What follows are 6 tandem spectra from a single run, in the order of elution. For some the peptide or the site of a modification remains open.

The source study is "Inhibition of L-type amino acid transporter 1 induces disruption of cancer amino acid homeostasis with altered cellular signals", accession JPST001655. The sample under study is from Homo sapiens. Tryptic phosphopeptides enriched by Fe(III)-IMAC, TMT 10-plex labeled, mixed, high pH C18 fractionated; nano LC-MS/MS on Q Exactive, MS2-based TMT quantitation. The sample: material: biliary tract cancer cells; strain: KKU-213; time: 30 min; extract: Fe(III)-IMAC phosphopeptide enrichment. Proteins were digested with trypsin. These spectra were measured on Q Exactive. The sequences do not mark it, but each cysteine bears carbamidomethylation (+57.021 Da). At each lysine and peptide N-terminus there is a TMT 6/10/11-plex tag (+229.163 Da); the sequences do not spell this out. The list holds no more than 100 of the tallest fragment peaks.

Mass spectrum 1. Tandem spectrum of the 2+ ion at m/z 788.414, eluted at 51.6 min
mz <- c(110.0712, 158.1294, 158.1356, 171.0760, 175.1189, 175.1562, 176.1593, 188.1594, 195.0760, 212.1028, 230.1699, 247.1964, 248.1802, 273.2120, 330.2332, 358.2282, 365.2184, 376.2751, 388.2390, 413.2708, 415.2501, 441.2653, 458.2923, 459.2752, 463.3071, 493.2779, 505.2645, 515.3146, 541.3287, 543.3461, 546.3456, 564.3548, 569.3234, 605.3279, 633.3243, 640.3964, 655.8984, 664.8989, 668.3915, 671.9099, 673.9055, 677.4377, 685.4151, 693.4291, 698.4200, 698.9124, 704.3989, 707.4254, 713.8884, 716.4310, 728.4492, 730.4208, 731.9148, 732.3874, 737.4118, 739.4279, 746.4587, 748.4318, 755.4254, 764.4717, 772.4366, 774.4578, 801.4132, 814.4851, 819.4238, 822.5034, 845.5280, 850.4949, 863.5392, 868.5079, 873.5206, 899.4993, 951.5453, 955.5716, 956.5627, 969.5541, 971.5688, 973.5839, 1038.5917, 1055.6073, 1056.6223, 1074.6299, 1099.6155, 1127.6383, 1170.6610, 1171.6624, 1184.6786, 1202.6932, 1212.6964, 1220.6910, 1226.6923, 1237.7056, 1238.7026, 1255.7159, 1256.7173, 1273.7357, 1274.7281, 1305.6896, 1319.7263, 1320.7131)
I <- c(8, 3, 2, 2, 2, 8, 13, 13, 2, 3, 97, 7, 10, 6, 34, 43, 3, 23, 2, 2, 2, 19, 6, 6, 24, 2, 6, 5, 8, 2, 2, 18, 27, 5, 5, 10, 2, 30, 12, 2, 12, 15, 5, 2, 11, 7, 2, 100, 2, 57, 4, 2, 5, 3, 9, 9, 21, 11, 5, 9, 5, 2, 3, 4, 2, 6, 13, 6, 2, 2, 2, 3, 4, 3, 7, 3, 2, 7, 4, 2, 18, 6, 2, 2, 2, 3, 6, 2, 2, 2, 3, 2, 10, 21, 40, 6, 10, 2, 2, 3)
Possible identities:
  QM(ox)QVS(ph)LTSK	99%
From protein: Proteinase-activated receptor 2 (F2RL1, P55085)
Neutral mass: 1574.813 Da
Ion assignments: tag ion (230.1699), b1 (358.2282), a1 (330.2332), b3-CH4SO (569.3234), y2 (463.3071), y1 (376.2751), y5-H3PO4 (746.4587), b2-CH4SO (441.2653), y3 (564.3548), y4 (677.4377), y6-H3PO4 (845.5280), b4-CH4SO (668.3915), p-H3PO4++ (739.4279), y7-H3PO4 (973.5839), b2 (505.2645), b3 (633.3243), a3 (605.3279), b5-H3PO4 (801.4132), b4 (732.3874), y3-H2O (546.3456), a4 (704.3989)

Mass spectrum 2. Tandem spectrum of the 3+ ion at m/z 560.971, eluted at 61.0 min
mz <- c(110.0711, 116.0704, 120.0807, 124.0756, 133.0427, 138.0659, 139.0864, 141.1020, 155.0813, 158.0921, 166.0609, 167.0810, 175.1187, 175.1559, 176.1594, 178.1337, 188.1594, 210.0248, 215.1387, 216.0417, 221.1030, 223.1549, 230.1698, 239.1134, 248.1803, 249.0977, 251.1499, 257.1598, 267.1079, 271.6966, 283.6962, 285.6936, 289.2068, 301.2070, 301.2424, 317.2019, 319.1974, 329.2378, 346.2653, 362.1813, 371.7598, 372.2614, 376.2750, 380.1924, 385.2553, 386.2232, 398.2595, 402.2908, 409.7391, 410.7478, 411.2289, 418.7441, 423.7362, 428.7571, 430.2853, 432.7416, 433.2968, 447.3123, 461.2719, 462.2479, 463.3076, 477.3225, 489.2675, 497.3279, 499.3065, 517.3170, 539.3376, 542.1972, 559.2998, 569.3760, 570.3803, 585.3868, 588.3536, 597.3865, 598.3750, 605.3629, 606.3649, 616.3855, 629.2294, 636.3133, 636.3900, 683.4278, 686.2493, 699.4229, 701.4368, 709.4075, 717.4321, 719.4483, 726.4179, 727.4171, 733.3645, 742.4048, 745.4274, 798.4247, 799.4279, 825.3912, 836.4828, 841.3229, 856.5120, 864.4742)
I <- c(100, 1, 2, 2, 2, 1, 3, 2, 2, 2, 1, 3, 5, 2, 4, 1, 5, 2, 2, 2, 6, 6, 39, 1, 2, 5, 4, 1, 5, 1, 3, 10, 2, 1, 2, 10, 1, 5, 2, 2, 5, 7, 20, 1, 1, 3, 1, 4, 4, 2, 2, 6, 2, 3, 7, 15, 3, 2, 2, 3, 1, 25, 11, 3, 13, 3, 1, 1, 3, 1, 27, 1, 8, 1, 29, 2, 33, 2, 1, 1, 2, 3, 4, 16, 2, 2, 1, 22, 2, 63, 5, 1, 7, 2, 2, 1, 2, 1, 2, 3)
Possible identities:
  SLS(ph)VEHLETK	99%
From protein: Tyrosine-protein phosphatase non-receptor type 3 (PTPN3, P26045)
Neutral mass: 1679.891 Da
Ion assignments: immonium H (110.0711), b5-H3PO4 (727.4171), tag ion (230.1698), y3 (606.3649), b4-H3PO4 (598.3750), y2 (477.3225), y4 (719.4483), y1 (376.2750), b6-H3PO4++ (432.7416), b3-H3PO4 (499.3065), b1 (317.2019), y3-H2O (588.3536), b2 (430.2853), HL-CO internal (223.1549), EH-H2O internal (249.0977), EH internal (267.1079), a2 (402.2908), HL internal (251.1499), y5++ (428.7571), b6-H3PO4 (864.4742), y4-H2O (701.4368), EHL-H2O internal (362.1813), a1 (289.2068), y5 (856.5120), b5 (825.3912), EHL internal (380.1924), EH-CO internal (239.1134)

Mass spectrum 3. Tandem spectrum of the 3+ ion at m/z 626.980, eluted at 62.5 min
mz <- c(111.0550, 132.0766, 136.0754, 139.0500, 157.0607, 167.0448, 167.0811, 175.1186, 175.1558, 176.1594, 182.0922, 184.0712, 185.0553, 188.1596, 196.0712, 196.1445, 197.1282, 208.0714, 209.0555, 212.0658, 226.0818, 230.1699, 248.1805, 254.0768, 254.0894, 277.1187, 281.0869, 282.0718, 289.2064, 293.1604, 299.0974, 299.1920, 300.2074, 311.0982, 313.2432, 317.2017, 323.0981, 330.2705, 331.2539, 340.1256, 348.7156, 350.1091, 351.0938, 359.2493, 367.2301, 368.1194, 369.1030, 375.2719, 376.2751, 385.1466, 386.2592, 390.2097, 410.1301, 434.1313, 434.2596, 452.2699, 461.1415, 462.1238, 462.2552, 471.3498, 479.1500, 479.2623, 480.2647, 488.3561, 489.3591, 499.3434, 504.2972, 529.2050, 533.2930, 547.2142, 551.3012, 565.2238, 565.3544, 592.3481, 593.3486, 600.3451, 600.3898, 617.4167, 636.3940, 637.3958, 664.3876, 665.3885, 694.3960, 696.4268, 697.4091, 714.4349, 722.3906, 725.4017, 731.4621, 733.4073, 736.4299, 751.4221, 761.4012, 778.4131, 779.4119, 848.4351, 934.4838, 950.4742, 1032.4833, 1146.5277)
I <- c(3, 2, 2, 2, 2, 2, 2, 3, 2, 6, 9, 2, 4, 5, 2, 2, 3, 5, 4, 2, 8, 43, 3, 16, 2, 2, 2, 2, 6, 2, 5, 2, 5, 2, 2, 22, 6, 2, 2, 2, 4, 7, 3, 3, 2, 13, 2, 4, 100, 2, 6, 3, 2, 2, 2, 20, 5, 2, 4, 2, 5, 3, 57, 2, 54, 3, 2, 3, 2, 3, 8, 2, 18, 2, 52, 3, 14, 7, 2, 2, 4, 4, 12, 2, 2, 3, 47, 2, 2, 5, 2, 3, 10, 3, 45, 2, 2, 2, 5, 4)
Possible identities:
  SYLEGSS(ph)DNQLK	80%
  SYLEGS(ph)SDNQLK	20%
These differ only in where the modification sits.
From protein: Probable ATP-dependent RNA helicase DDX20 (DDX20, Q9UHI6)
Neutral mass: 1877.918 Da
Ion assignments under the best match: y1 (376.2751), b2 (480.2647), y2 (489.3591), b3 (593.3486), b4 (722.3906), b5 (779.4119), tag ion (230.1699), b1 (317.2017), a2 (452.2699), a3 (565.3544), y3-NH3 (600.3898), a4 (694.3960), b5-H2O (761.4012), y3 (617.4167), a1 (289.2064), b2-H2O (462.2552), y1-NH3 (359.2493), y4-NH3 (714.4349), a5 (751.4221), y4 (731.4621), y2-H2O (471.3498), immonium Y (136.0754), b6-H2O (848.4351)

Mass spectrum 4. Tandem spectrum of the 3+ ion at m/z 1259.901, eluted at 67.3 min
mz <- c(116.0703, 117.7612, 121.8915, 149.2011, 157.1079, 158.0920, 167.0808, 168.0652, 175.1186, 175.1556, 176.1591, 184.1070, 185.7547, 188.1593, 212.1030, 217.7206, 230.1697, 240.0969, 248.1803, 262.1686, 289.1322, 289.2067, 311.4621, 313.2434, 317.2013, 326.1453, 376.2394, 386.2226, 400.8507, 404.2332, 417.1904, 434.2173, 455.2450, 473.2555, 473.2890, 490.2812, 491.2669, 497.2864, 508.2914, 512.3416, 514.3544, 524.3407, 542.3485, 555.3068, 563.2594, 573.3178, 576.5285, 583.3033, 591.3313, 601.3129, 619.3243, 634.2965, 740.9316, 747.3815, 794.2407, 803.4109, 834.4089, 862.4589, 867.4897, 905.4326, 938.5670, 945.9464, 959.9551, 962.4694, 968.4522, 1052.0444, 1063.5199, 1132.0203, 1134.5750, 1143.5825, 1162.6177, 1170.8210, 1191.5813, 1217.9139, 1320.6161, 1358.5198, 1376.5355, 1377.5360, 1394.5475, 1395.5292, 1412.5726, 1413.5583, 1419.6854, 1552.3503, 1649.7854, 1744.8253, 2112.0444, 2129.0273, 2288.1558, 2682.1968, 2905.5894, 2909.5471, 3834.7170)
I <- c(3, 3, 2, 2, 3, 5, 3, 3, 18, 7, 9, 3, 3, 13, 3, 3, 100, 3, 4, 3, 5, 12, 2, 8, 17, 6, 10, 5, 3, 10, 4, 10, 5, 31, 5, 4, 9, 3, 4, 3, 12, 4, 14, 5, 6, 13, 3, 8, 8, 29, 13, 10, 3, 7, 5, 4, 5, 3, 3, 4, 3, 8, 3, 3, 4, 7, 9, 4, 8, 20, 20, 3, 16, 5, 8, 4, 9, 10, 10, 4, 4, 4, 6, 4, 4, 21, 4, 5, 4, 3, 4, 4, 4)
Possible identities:
  SSSQPSSCCSDPS(ph)KPGGNVEGATQSLAEQMR	55%
  SSSQPSS(ph)CCSDPSKPGGNVEGATQSLAEQMR	25%
  SSSQPSSCCS(ph)DPSKPGGNVEGATQSLAEQMR	15%
These differ only in where the modification sits.
From protein: Sequestosome-1 (SQSTM1, Q13501)
Neutral mass: 3776.681 Da
Ion assignments under the best match: tag ion (230.1697), b3-H2O (473.2555), b4-H2O (601.3129), y17 (1744.8253), y1 (175.1186), b1 (317.2013), y11 (1191.5813), b4 (619.3243), a1 (289.2067), y3 (434.2173), y5 (634.2965), b2 (404.2332), a2 (376.2394), b11-H2O (1394.5475), b3 (491.2669), y9 (1063.5199), y12 (1320.6161), a4 (591.3313), y6 (747.3815), y4 (563.2594), PGGN internal (326.1453), y13 (1419.6854), y7 (834.4089), y2-NH3 (289.1322), b2-H2O (386.2226), y1-NH3 (158.0920), b14-H3PO4++ (968.4522), y3-NH3 (417.1904), b11-NH3 (1395.5292), b6 (803.4109), KPG internal (512.3416), PGG internal (212.1030), y8 (962.4694), y1-H2O (157.1079)

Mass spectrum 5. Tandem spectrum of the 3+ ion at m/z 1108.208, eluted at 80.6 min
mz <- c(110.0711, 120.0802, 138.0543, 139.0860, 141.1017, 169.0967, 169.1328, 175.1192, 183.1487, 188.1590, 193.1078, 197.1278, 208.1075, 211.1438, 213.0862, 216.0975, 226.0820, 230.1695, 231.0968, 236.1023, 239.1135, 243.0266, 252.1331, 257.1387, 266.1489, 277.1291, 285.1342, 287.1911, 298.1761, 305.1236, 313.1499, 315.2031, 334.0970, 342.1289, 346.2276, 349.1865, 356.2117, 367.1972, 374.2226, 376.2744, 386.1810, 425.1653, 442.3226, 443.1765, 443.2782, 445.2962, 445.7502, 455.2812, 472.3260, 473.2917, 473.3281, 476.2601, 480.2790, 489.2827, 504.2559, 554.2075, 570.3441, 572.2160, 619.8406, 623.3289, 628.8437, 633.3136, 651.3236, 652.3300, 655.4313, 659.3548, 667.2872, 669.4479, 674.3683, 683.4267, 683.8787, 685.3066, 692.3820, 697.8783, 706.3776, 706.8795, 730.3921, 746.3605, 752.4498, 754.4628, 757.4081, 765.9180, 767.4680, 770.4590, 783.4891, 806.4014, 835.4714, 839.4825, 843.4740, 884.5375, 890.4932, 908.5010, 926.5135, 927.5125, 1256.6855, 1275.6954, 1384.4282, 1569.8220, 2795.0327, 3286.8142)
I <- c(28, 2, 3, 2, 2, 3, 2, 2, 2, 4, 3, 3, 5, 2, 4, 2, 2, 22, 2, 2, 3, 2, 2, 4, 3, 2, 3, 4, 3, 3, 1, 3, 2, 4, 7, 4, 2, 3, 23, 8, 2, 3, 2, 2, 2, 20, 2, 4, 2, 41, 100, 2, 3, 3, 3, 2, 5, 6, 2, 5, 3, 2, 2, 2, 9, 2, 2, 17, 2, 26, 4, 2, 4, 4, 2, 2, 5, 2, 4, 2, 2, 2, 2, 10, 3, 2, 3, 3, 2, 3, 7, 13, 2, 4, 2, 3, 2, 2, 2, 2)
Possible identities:
  GSVPLSSS(ph)PPATHFPDET(ph)EITNPVPK	45%
  GSVPLSSS(ph)PPAT(ph)HFPDETEITNPVPK	15%
  GSVPLSS(ph)SPPATHFPDET(ph)EITNPVPK	10%
  other	30%
These differ only in where the modification sits.
Neutral mass: 3321.602 Da
Ion assignments under the best match: y2 (473.3281), b3 (473.2917), immonium H (110.0711), b5 (683.4267), b2 (374.2226), tag ion (230.1695), a3 (445.2962), y4 (669.4479), b6 (770.4590), a5 (655.4313), y1 (376.2744), a2 (346.2276), b4 (570.3441), b6-H2O (752.4498), HF-CO internal (257.1387), b1 (287.1911), b3-H2O (455.2812), PDE internal (342.1289), PD internal (213.0862), TH internal (239.1135), y5 (783.4891), PPAT internal (367.1972), PLS internal (298.1761), y6 (884.5375), HF internal (285.1342), VP internal (197.1278), PA internal (169.0967), PPATH internal (504.2559), PPA internal (266.1489), b7-H2O (839.4825), PA-CO internal (141.1017), VP-CO internal (169.1328), TN internal (216.0975), THF internal (386.1810), b2-H2O (356.2117), PPATHF internal (651.3236), immonium F (120.0802), PL-CO internal (183.1487), b8-H3PO4 (926.5135), PL internal (211.1438), TNP internal (313.1499)

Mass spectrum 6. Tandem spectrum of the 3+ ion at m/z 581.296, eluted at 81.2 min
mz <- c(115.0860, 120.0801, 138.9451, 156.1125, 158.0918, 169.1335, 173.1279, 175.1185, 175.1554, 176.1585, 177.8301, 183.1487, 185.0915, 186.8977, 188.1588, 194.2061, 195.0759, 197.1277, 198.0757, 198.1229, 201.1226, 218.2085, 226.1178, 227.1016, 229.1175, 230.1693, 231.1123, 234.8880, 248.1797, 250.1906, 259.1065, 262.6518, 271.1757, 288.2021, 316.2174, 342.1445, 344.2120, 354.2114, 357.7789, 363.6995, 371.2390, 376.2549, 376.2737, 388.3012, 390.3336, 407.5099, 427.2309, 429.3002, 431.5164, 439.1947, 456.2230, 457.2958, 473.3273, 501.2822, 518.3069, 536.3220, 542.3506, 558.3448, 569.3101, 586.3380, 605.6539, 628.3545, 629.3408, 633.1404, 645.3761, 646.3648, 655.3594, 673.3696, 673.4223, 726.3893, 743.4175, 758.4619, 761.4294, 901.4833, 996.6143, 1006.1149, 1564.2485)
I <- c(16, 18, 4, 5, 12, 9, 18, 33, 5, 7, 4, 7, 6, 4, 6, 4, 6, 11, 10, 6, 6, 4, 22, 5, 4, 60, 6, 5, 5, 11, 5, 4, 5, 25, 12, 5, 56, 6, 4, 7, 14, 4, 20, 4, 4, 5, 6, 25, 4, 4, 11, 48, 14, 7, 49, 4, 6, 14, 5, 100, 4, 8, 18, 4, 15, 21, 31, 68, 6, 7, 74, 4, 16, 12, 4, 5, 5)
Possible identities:
  NLESIDPQFT(ph)IR	99%
From protein: Leucine-rich repeat and calponin homology domain-containing protein 1 (LRCH1, Q9Y2L9)
Neutral mass: 1740.866 Da
Ion assignments: b3 (586.3380), y6-H3PO4 (743.4175), b4 (673.3696), tag ion (230.1693), b1 (344.2120), y4-H3PO4 (518.3069), b2 (457.2958), y1 (175.1185), b4-H2O (655.3594), y2 (288.2021), a2 (429.3002), PQ internal (226.1178), y5-H3PO4 (646.3648), SI-CO internal (173.1279), immonium F (120.0801), a4 (645.3761), a3 (558.3448), y3-H3PO4 (371.2390), y1-NH3 (158.0918), a1 (316.2174), b6 (901.4833), PQ-CO internal (198.1229), SI internal (201.1226), y2-NH3 (271.1757), b3-NH3 (569.3101), ID internal (229.1175)